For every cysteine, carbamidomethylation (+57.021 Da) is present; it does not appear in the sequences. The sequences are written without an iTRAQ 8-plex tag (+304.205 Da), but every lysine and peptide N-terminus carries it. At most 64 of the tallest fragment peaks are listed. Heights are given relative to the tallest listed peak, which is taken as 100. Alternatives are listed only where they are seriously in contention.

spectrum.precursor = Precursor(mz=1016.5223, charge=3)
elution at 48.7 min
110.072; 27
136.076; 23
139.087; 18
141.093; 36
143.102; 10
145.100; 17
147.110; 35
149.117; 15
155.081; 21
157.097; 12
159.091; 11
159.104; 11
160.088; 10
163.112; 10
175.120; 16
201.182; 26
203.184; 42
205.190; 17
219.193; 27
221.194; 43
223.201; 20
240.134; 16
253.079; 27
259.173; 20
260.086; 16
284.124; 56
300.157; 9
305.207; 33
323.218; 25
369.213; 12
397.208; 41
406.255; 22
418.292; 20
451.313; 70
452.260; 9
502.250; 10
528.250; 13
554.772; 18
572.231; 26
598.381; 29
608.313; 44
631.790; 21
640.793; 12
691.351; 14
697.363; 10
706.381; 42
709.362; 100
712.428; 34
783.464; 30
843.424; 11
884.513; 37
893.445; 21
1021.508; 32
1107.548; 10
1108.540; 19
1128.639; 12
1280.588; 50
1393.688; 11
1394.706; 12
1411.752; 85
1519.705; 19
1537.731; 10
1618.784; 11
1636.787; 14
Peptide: TSDTPSQSGDLGSVPGELMTANFK [0.99]
PTMs: only the fixed ones
Calculated monoisotopic mass: 3046.5379 Da
From protein: Beta-galactosidase (C7M84_012111, A0A3R7PF85)
Location: 225-248
Measured neutral mass: 3046.545 Da
Peptide ends: one end was not made by the enzyme
Order not shown by the fragments: S2-D3, P5-S6, G9-D10, G12-S13, P15-E17, L18-M19
Fragment annotation: internal-PG (155.081), internal-SGD (260.086), internal-PGE (284.124), internal-GEL (300.157), internal-PGEL (397.208), b1 (406.255), y1 (451.313), internal-PGELM (528.250), internal-PSQSGD (572.231), y2 (598.381), b3 (608.313), b4-H2O (691.351), y10-H2O++ (697.363), y10++ (706.381), b4 (709.362), y3 (712.428), y4 (783.464), y5 (884.513), b6 (893.445), b7 (1021.508), b8 (1108.540), y7 (1128.639), b10 (1280.588), b11 (1393.688), y10-NH3 (1394.706), y10 (1411.752), b13-H2O (1519.705), b13 (1537.731), b14-H2O (1618.784), b14 (1636.787)

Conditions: Organism(s): Penaeus vannamei. The sample was digested using trypsin. The peptides were measured on Q Exactive HF.